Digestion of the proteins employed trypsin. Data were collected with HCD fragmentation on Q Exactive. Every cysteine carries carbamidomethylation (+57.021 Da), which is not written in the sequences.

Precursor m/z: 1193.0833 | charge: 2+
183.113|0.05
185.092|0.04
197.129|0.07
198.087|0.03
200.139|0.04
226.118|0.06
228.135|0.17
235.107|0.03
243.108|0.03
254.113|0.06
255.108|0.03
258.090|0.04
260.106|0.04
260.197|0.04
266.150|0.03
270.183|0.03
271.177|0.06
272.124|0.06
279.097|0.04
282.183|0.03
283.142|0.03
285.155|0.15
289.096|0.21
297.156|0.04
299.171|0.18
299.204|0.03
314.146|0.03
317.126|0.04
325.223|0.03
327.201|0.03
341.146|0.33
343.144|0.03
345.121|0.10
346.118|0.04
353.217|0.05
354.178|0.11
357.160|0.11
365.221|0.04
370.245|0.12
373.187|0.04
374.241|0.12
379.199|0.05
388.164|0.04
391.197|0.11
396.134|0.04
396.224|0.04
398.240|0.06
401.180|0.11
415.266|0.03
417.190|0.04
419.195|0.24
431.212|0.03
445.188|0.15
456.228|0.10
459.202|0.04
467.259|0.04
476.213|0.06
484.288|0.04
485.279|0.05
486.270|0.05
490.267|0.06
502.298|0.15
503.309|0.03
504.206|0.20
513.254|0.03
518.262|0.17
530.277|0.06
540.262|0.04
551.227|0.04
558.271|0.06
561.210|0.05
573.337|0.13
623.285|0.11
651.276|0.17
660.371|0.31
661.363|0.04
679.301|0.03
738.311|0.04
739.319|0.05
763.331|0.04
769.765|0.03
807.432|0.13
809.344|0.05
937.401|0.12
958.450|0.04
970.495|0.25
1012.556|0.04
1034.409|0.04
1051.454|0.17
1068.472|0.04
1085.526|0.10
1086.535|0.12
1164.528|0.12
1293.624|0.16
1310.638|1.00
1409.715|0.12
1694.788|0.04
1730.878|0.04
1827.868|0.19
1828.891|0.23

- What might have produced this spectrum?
  VGIGACPSSFVPQDYFSAQNIK, very strong

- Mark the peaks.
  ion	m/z
GIG internal	228.14
PSS-H2O internal	254.11
y2+	260.20
b3+	270.18
PSS internal	272.12
GAC internal	289.10
GIGA internal	299.17
AQN internal	314.15
b4+	327.20
PQD internal	341.15
CPS internal	345.12
a5+	370.25
y3+	374.24
b5+	398.24
SAQN internal	401.18
PSSF internal	419.20
y4-H2O+	484.29
y4-NH3+	485.28
y4+	502.30
PQDY internal	504.21
PSSFV internal	518.26
a6+	530.28
b6-H2O+	540.26
b6+	558.27
y5+	573.34
PQDYF internal	651.28
y6+	660.37
PQDYFS internal	738.31
y7+	807.43
b10-H2O+	958.45
y8+	970.50
y9+	1085.53
y9+ M+1	1086.54
y11-NH3+	1293.62
y11+	1310.64
y12+	1409.72
y16+	1827.87